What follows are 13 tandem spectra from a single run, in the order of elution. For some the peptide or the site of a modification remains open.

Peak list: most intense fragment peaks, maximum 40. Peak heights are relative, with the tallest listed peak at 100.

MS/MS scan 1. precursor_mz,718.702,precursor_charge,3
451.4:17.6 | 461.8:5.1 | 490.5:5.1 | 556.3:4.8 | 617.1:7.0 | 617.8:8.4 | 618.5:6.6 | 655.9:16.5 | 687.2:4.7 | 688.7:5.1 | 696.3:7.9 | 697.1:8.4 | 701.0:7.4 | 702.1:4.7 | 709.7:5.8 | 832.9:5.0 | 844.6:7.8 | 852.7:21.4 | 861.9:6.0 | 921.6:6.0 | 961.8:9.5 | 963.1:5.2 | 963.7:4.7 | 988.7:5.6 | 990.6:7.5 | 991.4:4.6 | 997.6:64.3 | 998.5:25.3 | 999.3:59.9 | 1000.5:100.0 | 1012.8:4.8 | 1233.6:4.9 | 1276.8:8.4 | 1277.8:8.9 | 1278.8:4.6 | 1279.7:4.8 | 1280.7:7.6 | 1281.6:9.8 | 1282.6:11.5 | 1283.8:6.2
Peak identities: none made
Proposed peptide: unidentified

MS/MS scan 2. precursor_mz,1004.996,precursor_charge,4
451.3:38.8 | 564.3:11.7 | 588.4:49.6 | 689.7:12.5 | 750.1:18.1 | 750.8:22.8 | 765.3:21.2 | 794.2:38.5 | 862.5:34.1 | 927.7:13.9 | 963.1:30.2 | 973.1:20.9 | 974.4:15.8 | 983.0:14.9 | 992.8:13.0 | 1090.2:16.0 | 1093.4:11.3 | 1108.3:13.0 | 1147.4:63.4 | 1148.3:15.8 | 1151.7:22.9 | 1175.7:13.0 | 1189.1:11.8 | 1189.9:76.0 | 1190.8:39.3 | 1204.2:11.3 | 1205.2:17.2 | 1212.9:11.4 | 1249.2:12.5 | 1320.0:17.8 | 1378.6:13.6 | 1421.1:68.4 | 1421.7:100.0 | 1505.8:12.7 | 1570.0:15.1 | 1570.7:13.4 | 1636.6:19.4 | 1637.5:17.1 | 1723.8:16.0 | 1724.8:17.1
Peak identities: 451.3 -> y1 | 564.3 -> y2 | 588.4 -> y8++ or b3-H2O | 765.3 -> y16+++ | 794.2 -> y17+++ | 862.5 -> b13++ | 974.4 -> b7-H2O | 1147.4 -> y16++ | 1175.7 -> y8 | 1320.0 -> y19++ | 1378.6 -> b10 | 1421.1 -> b21++ | 1570.0 -> b24++ | 1636.6 -> b12 | 1637.5 -> b12 isotope | 1723.8 -> b13 | 1724.8 -> b13 isotope
Proposed peptide: [TMTpro]-EN[Deamidated]GTDAVQEEEESPAEGSK[TMTpro]DEPAEQGELK[TMTpro] selected as M+1 (confidence 0.85)
Modifications: a TMTpro tag on the N-terminus, deamidation on N2, a TMTpro tag on K19 and a TMTpro tag on K29
Theoretical neutral mass: 4014.9487 Da
Bond coverage: 7 of 28
Protein: Hypoxia up-regulated protein 1 (Hyou1, Q9JKR6)
Position in protein: 595-623

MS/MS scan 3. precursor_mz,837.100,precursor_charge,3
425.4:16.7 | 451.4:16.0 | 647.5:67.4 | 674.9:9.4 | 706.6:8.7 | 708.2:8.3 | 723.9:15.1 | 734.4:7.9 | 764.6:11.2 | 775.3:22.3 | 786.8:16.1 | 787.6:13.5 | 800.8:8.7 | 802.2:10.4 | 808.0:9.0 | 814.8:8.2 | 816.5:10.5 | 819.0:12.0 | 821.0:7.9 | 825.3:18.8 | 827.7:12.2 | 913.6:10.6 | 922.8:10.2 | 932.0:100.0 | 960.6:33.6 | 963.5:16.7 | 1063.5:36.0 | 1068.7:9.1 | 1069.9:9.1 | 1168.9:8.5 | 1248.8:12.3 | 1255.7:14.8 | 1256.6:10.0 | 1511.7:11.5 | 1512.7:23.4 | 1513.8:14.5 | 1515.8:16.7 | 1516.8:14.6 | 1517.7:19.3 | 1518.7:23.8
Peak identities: 451.4 -> y1 | 647.5 -> y3 | 723.9 -> y11++ | 734.4 -> y4 | 825.3 -> y13++ | 932.0 -> b15++ | 960.6 -> b6 | 963.5 -> y6 | 1063.5 -> b7
Proposed peptide: [TMTpro]-NQQEGVCPEGSIDNSPVK[TMTpro] (confidence 0.90)
Modifications: a TMTpro tag on the N-terminus and a TMTpro tag on K18
Theoretical neutral mass: 2508.2775 Da
Bond coverage: 7 of 17
Protein: Serotransferrin (Tf, Q921I1)
Position in protein: 344-361

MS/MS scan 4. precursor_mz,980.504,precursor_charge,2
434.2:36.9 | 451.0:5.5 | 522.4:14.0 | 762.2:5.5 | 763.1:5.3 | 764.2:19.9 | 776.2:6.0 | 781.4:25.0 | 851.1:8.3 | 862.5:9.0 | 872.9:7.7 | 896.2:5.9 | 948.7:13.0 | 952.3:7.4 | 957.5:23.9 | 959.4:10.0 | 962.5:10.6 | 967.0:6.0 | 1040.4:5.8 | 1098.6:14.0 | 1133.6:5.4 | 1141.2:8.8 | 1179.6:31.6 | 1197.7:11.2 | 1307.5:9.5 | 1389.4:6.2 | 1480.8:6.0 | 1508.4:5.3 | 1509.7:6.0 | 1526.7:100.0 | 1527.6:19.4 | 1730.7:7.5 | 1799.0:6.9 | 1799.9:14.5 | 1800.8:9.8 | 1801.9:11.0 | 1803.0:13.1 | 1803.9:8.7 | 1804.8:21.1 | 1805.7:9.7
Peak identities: 434.2 -> b1 | 522.4 -> y2 | 764.2 -> y11++ | 781.4 -> y4 | 862.5 -> b5 | 959.4 -> b6-H2O | 1098.6 -> y7 | 1179.6 -> b8 | 1197.7 -> y8 | 1307.5 -> b9 | 1526.7 -> y11 | 1527.6 -> y11 isotope
Proposed peptide: [TMTpro]-EPMTVS[Formyl]SDQMAK[TMTpro] (confidence 0.75); alternatively [TMTpro]-EPMTVSS[Formyl]DQMAK[TMTpro] (confidence 0.10)
Protein: Carbonic anhydrase 3 (Ca3, P16015)
Position in protein: 213-224

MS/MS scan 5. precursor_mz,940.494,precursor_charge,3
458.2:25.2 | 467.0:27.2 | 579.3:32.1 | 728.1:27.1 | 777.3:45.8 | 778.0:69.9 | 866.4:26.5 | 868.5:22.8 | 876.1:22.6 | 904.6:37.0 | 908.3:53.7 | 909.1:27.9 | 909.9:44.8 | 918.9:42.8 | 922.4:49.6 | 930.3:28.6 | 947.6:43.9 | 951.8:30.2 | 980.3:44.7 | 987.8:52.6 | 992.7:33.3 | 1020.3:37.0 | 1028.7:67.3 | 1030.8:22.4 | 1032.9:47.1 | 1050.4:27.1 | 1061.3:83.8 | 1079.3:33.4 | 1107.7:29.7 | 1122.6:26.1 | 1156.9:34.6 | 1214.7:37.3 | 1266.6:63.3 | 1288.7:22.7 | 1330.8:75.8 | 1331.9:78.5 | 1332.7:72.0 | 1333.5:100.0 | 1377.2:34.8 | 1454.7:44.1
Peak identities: 458.2 -> y7++ | 579.3 -> y3 | 728.1 -> y13++ | 777.3 -> y14++ | 1050.4 -> b9 | 1156.9 -> b23++ | 1214.7 -> y24++ | 1266.6 -> b11 | 1454.7 -> y13
Proposed peptide: [TMTpro]-SGASTATAVTDVPSGNLAGAGEAGK[TMTpro] + a sodium ion in place of a proton (+21.982 Da) (site open) (confidence 0.30)

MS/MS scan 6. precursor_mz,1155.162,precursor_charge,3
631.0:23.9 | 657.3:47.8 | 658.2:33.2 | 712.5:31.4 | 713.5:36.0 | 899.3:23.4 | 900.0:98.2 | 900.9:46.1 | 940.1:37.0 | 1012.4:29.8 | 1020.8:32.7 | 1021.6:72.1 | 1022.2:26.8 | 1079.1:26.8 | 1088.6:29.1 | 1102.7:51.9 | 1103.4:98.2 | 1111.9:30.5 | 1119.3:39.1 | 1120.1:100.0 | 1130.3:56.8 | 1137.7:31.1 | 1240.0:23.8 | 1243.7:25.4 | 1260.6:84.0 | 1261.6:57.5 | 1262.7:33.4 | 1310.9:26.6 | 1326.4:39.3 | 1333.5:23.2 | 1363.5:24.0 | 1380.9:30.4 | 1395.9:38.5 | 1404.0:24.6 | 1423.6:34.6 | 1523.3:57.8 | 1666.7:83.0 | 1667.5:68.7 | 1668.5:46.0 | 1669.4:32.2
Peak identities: 631.0 -> y11++ | 657.3 -> y5 | 712.5 -> y12++ | 899.3 -> y15++ | 1012.4 -> b16-NH3++ or b16-H2O++ | 1020.8 -> b16++ | 1102.7 -> b17++ | 1243.7 -> y11-NH3 | 1260.6 -> y11 | 1261.6 -> y11 isotope | 1404.0 -> b23++ | 1423.6 -> y12 | 1666.7 -> b13
Proposed peptide: [TMTpro]-DGPMC[Trioxidation]MHDNQGGAPNYYPNSFSAPEQQR (confidence 0.30)

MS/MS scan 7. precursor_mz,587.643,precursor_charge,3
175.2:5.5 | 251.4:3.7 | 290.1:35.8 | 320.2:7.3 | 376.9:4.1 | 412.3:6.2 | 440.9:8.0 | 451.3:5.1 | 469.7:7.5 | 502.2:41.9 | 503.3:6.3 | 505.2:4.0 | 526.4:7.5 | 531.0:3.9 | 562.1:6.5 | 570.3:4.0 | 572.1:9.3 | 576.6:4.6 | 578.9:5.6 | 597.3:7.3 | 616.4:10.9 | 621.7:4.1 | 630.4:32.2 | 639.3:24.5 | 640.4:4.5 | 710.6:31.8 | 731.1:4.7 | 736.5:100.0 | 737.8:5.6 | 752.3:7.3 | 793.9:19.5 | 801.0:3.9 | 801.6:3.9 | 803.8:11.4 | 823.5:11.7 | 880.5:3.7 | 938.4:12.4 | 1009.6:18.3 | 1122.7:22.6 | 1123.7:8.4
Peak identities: 175.2 -> y1 | 290.1 -> y2 | 320.2 -> y5++ | 376.9 -> y6++ | 440.9 -> b5++ or y7++ | 469.7 -> y8++ | 502.2 -> y4 | 503.3 -> y4 isotope | 505.2 -> b6++ | 526.4 -> y9++ | 597.3 -> b2 | 630.4 -> b8++ | 639.3 -> y5 | 640.4 -> y5 isotope | 736.5 -> b10++ | 752.3 -> y6 | 793.9 -> b11++ | 823.5 -> b4 | 880.5 -> b5 | 938.4 -> y8 | 1009.6 -> b6 | 1122.7 -> b7 | 1123.7 -> b7 isotope
Proposed peptide: [TMTpro]-T[Formyl]YIIGELHPDDR (confidence 0.90)
Modifications: a TMTpro tag on the N-terminus and formylation on T1
Theoretical neutral mass: 1759.9066 Da
Bond coverage: 9 of 11
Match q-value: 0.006
Protein: Cytochrome b5 (Cyb5a, P56395)
Position in protein: 78-89

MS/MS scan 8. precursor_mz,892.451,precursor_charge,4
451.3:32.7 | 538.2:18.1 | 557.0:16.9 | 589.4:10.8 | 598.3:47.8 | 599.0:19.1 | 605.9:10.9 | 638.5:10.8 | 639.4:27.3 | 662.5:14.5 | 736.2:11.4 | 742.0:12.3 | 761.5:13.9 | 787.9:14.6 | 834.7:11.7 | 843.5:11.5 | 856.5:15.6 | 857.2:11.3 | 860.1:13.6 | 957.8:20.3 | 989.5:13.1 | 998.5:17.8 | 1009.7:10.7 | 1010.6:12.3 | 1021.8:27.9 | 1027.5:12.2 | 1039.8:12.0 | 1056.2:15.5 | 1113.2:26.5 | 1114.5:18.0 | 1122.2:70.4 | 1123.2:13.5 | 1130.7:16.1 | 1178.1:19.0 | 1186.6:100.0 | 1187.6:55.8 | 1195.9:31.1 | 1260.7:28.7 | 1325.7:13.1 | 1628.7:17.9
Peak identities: 451.3 -> y1 | 538.2 -> y2 | 557.0 -> b7++ | 598.3 -> y8++ | 639.4 -> y3 | 957.8 -> b14++ | 1021.8 -> b15++ | 1113.2 -> y17++ or b17-H2O++ | 1122.2 -> b17++ | 1186.6 -> b18++ | 1195.9 -> y8 | 1325.7 -> b9-NH3
Proposed peptide: [TMTpro]-HVIAEQ[Deamidated]EVMETNQVESIEPSENETSK[TMTpro] (confidence 0.30); alternatively [TMTpro]-HVIAEQEVMETN[Deamidated]QVESIEPSENETSK[TMTpro] (confidence 0.25); alternatively [TMTpro]-HVIAEQEVMETNQ[Deamidated]VESIEPSENETSK[TMTpro] (confidence 0.25)

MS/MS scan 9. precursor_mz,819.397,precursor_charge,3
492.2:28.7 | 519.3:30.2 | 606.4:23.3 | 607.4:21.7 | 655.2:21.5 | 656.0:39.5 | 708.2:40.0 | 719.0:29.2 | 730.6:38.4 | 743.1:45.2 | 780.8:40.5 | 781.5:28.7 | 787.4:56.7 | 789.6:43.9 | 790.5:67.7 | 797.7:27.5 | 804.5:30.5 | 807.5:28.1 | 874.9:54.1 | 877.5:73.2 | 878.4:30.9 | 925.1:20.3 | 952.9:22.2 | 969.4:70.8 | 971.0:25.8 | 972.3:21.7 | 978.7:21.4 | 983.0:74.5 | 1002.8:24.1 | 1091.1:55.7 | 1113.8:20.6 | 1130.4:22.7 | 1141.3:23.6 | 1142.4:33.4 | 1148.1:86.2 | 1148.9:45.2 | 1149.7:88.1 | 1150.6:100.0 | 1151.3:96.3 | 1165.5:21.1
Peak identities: 492.2 -> y4 | 519.3 -> b2 | 708.2 -> y6 | 743.1 -> y13++ | 797.7 -> b13-H2O++ | 874.9 -> b14++ | 969.4 -> y18++ | 972.3 -> b7 | 983.0 -> b16++ | 1091.1 -> b18++ | 1141.3 -> b19++
Proposed peptide: [TMTpro]-VDVPAADLSDQVPDTDSETR with a sodium ion in place of a proton (+21.982 Da) (unlocalised) (confidence 0.40)

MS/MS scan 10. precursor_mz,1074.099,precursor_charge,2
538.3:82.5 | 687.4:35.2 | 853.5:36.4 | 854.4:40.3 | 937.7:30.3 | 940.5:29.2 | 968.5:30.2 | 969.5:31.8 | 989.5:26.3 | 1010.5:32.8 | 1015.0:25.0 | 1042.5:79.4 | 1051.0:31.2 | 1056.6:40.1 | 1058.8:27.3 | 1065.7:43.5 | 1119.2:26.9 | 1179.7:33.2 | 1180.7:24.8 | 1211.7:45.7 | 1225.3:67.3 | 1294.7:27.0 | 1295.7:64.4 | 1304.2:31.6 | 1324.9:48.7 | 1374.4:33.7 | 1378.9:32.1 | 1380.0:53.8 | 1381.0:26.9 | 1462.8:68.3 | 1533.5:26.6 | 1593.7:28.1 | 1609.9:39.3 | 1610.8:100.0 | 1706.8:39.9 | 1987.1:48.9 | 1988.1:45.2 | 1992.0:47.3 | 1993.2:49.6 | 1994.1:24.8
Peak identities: 538.3 -> y2 | 853.5 -> y5 | 968.5 -> y6
Proposed peptide: [TMTpro]-HLMHLELDISDSK[TMTpro] selected as M+1 (confidence 0.50)

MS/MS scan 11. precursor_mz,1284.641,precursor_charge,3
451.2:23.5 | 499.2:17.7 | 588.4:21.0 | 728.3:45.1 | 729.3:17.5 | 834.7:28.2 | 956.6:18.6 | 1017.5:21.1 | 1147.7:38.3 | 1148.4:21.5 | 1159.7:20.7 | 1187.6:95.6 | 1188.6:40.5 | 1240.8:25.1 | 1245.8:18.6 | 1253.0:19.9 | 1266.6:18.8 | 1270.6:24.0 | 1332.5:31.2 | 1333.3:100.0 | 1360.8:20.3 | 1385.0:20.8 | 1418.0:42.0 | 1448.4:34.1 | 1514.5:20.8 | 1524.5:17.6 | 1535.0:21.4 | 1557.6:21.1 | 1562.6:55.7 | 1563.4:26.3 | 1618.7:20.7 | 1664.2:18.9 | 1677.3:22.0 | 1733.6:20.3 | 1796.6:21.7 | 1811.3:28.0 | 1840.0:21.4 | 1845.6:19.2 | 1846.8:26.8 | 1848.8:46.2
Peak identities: 499.2 -> y5 | 728.3 -> y7 | 729.3 -> y7 isotope | 956.6 -> y9 | 1017.5 -> b7 | 1147.7 -> y20++ | 1187.6 -> b9 | 1188.6 -> b9 isotope | 1240.8 -> y21++ | 1245.8 -> b20++ | 1266.6 -> b10-H2O | 1332.5 -> y23++ | 1360.8 -> y12 | 1418.0 -> y25++ | 1448.4 -> b23++ | 1557.6 -> b12 | 1562.6 -> b25++ | 1677.3 -> b27++ | 1848.8 -> b15-H2O
Proposed peptide: [TMTpro]-NGNPNSEGLPSWPVLDHDEQYLQLDTQPAVGR selected as M+1 (confidence 0.75); alternatively [TMTpro]-NGNPNSEGLPSWPVLDHDEQ[Deamidated]YLQLDTQPAVGR (confidence 0.05)
Protein: Pyrethroid hydrolase Ces2a (Ces2a, Q8QZR3)
Position in protein: 496-527

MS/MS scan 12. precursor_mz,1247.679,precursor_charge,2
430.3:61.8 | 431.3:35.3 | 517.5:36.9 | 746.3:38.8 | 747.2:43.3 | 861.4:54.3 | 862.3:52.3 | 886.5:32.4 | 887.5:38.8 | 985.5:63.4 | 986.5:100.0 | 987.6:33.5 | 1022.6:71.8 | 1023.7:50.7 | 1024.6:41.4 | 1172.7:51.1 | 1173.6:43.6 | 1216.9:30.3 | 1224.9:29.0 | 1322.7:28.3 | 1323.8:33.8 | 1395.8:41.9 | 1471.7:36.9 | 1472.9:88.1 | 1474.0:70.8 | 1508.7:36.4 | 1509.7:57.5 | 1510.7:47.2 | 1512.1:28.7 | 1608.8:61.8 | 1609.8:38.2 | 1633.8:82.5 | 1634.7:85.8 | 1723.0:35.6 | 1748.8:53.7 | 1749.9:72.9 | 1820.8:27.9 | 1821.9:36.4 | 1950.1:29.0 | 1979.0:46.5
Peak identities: 430.3 -> y4 | 746.3 -> b4 | 861.4 -> b5 | 886.5 -> y8 | 985.5 -> y9 | 1509.7 -> b11 | 1510.7 -> b11 isotope | 1608.8 -> b12 | 1609.8 -> b12 isotope | 1633.8 -> y15 | 1634.7 -> y15 isotope | 1748.8 -> y16 | 1820.8 -> b14 | 1821.9 -> b14 isotope | 1950.1 -> b15
Proposed peptide: [TMTpro]-IVNDDFSQ[Deamidated]VADVLVEDGVVR (confidence 0.75)

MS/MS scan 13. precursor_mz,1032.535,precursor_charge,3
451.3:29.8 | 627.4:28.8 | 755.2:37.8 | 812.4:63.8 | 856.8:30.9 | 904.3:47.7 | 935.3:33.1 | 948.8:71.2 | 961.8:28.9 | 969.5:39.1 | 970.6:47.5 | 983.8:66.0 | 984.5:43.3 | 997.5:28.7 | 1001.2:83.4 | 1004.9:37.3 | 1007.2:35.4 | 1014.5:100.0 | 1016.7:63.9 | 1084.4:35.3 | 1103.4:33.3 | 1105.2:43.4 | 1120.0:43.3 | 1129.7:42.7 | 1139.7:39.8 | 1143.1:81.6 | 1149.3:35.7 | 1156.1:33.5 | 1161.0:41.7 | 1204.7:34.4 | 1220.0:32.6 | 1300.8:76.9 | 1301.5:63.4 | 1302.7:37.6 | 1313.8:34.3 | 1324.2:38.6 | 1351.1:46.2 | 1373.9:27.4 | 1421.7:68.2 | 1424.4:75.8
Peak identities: 627.4 -> y5 | 755.2 -> y6 | 812.4 -> y7 | 856.8 -> b18++ | 948.8 -> b20++ | 969.5 -> y20++ | 984.5 -> b21++ | 1004.9 -> y21++ | 1016.7 -> b9 | 1129.7 -> y10 | 1204.7 -> y26++ | 1300.8 -> b27++ | 1313.8 -> y12 | 1351.1 -> b28++
Proposed peptide: [TMTpro]-SAAPGGGS[Formyl]VAAAVAALGAALASMVGQMTYGR (confidence 0.20); alternatively [TMTpro]-S[Formyl]AAPGGGSVAAAVAALGAALASMVGQMTYGR (confidence 0.15)

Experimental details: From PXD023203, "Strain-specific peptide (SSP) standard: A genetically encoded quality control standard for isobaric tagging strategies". The sample was taken from Mus musculus. Sample conditions: material: liver; mixed channels: liver from 8 mouse strains (129S1/SvImJ, A/J, C57BL/6J, CAST/EiJ, NOD/ShiLtJ, NZO/HlLtJ, PWK/PhJ, WSB/EiJ). enzyme=trypsin. Acquisition: CID on Orbitrap Eclipse. Fragment m/z values are accurate only to about 0.5.